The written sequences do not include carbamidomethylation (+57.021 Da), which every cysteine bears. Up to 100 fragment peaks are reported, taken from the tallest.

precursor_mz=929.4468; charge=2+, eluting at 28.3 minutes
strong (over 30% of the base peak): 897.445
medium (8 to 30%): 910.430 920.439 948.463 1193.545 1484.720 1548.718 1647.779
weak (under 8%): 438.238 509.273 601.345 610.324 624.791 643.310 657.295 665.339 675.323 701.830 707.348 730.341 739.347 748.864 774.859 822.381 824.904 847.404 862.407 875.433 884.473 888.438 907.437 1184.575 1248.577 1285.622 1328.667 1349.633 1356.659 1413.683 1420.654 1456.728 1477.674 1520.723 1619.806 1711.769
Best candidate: TLM(ox)FRPADGNETAGAYK (99%)
Mods: oxidation on M3 | Calculated mass: 1856.8727 Da | Precursor mass error: +3.4 ppm | Bond coverage: 10 of 16 | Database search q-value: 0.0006 | Neutral mass: 1856.879 Da | Residues whose order the peaks leave open: T1-L2, F4-R5, P6-D8, G9-E11
Ion assignments: 438.238: y4; 509.273: y5; 601.345: b5-64; 610.324: y6; 624.791: b11^2; 665.339: b5; 675.323: b12^2; 701.830: b13-18^2; 730.341: b14-18^2; 739.347: b14^2; 748.864: y14^2; 774.859: b15^2; 822.381: y15^2; 897.445: prec-64^2; 910.430: y9; 920.439: prec-18^2; 948.463: b8; 1184.575: b11-64; 1193.545: y12; 1248.577: b11; 1285.622: b12-64; 1349.633: b12; 1356.659: b13-64; 1413.683: b14-64; 1420.654: b13; 1477.674: b14; 1484.720: b15-64; 1520.723: a15; 1548.718: b15; 1647.779: b16-64; 1711.769: b16

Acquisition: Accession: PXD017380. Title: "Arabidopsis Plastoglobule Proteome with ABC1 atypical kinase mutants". The sample was prepared from Arabidopsis thaliana. Thylakoids pelleted from leaf homogenate; plastoglobules released by sonication and floated on sucrose, lyophilized; SDS-PAGE, lanes cut into 7 or 9 slices, in-gel trypsin digestion; label-free nano-LC-MS/MS on Q Exactive. Proteins were subjected to digestion with trypsin. MS used: Q Exactive.